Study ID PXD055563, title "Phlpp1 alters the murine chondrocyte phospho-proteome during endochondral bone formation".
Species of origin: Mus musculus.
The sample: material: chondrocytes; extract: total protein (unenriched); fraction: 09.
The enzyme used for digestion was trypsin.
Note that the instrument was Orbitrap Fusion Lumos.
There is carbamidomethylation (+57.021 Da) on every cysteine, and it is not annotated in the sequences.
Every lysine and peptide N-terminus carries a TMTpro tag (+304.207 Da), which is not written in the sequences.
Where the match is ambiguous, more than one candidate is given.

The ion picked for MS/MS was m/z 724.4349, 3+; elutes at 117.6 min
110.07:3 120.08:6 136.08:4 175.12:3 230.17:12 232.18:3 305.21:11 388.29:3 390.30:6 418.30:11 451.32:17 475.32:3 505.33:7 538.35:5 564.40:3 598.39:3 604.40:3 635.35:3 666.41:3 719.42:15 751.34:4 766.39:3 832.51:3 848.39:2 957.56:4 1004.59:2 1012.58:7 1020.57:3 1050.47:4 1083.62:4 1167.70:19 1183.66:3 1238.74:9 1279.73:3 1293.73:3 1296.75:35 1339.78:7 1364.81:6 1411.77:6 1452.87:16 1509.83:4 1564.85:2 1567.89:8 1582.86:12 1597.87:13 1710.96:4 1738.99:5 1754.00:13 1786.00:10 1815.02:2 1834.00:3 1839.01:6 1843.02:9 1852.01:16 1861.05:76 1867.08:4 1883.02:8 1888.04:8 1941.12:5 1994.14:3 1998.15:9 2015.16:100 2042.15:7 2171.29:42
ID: no confident match